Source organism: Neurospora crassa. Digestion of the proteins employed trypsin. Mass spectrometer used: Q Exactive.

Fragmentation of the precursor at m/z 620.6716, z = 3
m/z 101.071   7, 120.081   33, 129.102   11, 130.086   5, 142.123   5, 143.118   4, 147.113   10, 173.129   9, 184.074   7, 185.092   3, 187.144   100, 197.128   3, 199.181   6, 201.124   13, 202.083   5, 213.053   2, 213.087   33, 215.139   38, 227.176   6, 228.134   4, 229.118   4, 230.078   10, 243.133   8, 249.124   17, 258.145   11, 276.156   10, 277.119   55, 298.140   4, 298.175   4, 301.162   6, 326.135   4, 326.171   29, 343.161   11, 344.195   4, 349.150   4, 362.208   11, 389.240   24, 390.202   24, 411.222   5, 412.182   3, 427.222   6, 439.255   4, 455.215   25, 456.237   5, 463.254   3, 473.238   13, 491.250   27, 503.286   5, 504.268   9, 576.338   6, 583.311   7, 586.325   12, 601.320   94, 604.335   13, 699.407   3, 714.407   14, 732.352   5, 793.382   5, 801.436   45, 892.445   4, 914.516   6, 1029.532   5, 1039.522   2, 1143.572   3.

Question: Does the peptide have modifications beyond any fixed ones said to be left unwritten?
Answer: No, none.

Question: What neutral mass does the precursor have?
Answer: 1858.993 Da, from (m/z − 1.00728) × 3.

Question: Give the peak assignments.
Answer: y1 +K (147.11); y2 +E (276.16); y3 +L (389.24); y4 +D (504.27); y5 +P (601.32); y5++ (301.16); y6 +L (714.41); y7 +S (801.44); y8 +L (914.52); b2 +TI (215.14); b3 +F (362.21); b4 +E (491.25); b5 +I (604.34); y1-H2O (129.10); y1-NH3 (130.09); y2-H2O (258.15); y5-H2O (583.31); b2-H2O (197.13); b3-H2O (344.20); b4-H2O (473.24); b5-H2O (586.33); b6-H2O (699.41); a2 (187.14); a4 (463.25); a5 (576.34); internal LS-CO (173.13); internal PD-CO (185.09); internal IL-CO (199.18); internal LS (201.12); internal ND-CO (202.08); internal PD (213.09); internal IL (227.18); internal LN (228.13); internal DL (229.12); internal ND (230.08); internal EI (243.13); internal FE-CO (249.12); internal FE (277.12); internal SLP (298.18); internal LPD (326.17); internal LND (343.16); internal IFE (390.20); internal LPDL (439.26); internal PDLE (455.22); internal IFEI (503.29); imm(F) (120.08)

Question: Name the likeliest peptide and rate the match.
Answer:
#1 TIFEILNDLSLPDLEK 99%

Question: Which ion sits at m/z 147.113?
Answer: The identity of the m/z 147.113 peak is y1: the last residue (K), charge 1+.